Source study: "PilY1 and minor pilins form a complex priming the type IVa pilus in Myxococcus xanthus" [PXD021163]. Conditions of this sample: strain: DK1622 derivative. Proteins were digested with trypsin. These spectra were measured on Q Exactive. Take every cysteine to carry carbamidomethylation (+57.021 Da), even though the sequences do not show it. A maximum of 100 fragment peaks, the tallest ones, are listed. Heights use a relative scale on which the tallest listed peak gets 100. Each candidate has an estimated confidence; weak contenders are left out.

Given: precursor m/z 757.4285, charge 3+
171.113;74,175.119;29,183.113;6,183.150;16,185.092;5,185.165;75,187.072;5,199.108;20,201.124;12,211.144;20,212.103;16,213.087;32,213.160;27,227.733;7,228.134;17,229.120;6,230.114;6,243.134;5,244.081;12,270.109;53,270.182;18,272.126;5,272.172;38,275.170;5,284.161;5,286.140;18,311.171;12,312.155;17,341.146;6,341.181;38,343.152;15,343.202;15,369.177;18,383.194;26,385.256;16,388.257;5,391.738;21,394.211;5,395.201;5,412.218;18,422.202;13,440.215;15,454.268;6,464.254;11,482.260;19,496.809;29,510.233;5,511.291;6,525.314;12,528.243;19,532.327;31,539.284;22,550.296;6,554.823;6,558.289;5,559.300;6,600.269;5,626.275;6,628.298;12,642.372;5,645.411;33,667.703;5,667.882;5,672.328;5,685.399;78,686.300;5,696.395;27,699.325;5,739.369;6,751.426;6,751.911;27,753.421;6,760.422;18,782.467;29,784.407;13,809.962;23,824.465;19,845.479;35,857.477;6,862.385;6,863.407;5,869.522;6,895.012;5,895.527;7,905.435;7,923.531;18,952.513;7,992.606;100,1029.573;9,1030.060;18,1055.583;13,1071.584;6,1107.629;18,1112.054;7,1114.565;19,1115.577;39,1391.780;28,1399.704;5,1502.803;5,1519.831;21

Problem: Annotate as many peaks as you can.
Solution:
175.119	y1+
272.172	y2+
385.256	y3+
532.327	y4+
645.411	y5+
782.467	y6+
391.738	y6++
992.606	y8+
496.809	y8++
1107.629	y9+
667.882	y11++
1391.780	y12+
696.395	y12++
1519.831	y13+
760.422	y13++
809.962	y14++
845.479	y15++
895.012	y16++
952.513	y17++
667.703	y18+++
1029.573	y19++
213.160	b2+
270.182	b3+
482.260	b5+
751.426	b8+
1502.803	y13-NH3+
751.911	y13-NH3++
464.254	b5-H2O+
185.165	a2+
454.268	a5+
171.113	LG internal
183.150	PL-CO internal
185.092	PD-CO internal
201.124	LD-CO internal
211.144	PL internal
213.087	PD internal
228.134	VQ internal
229.120	LD internal
270.109	GPD internal
286.140	DVA internal
312.155	PDV internal
369.177	GPDV internal
383.194	LGPD internal
440.215	NLDP internal

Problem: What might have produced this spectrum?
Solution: VLGPDVAVQGNLDPLHLFLPR
Assignment confidence: secure, 99%
Probable second peptide in the scan: TSEPNVYAVGDIIPTPMLAHMASAECVVAVEHIAGK, charge 5, m/z 756.38; its peaks: y3+ 275.170, y4+ 388.257, y5+ 525.314, b6+ 628.298, y8+ 824.465, y9+ 923.531